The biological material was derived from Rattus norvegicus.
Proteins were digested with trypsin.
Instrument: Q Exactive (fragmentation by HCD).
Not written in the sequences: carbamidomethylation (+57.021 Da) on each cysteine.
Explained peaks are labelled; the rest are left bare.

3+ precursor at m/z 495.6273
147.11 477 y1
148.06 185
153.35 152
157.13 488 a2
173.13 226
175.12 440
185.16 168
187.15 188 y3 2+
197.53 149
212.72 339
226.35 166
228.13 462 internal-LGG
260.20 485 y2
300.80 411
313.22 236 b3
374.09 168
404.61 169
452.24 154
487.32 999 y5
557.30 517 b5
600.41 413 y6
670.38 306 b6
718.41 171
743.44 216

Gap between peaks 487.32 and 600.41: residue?
Gap 113.09: leucine or isoleucine (L/I), residue mass 113.08.

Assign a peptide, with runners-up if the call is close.
ALKDEISQLGGLLK (near certain)

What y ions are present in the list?
y1, y2, y3, y5 and y6.

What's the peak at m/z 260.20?
At m/z 260.20 the ion is y2, which denotes the last 2 residues (LK), charge 1+.

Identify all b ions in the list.
b3, b5 and b6.